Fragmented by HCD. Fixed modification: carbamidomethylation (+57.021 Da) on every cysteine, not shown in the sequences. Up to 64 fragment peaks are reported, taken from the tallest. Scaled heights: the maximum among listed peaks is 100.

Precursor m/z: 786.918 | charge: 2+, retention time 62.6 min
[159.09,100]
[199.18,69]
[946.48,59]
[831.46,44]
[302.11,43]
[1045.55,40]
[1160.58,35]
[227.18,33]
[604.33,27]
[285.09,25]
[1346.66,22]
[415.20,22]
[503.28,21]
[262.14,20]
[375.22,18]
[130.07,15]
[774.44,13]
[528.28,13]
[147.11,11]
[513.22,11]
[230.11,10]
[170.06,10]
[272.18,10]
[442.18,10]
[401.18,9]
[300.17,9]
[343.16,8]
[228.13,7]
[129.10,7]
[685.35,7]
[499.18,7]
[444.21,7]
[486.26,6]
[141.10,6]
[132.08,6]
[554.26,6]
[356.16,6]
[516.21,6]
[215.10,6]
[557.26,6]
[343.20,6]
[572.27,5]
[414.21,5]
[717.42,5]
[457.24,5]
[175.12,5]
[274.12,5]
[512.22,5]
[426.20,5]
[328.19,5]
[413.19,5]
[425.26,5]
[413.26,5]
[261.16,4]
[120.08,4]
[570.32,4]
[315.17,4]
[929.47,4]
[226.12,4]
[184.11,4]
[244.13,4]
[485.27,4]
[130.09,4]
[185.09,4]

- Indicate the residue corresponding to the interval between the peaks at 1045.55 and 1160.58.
  Gap 115.03: aspartate (D), residue mass 115.03.

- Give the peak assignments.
  y(1)-H2O = 129.10 | y(1)-NH3 = 130.09 | y(1) = 147.11 | immonium W = 159.09 | a(2) = 199.18 | int DV = 215.10 | b(2) = 227.18 | int GGL = 228.13 | int TQ = 230.11 | y(2)-H2O = 244.13 | y(2) = 262.14 | int LW-CO = 272.18 | int WD-CO = 274.12 | int LW = 300.17 | int WD = 302.11 | int DGGL = 343.16 | int LTQ = 343.20 | y(3) = 375.22 | int WDV = 401.18 | b(3) = 413.26 | int LWD = 415.20 | y(4)-H2O = 485.27 | y(4)-NH3 = 486.26 | y(4) = 503.28 | int WDVD = 516.21 | b(4) = 528.28 | y(5) = 604.33 | y(6) = 717.42 | y(7) = 774.44 | y(8) = 831.46 | y(9) = 946.48 | y(10) = 1045.55 | y(11) = 1160.58 | y(12) = 1346.66

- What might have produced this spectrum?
  LLWDVDGGLTQIDK
Estimated confidence: almost certain

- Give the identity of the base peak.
  m/z: 159.09 | Ion: immonium W | Description: the immonium ion of tryptophan

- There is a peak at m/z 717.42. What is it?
  The annotation at m/z 717.42 is y(6), which stands for the last 6 residues (LTQIDK), charge 1+.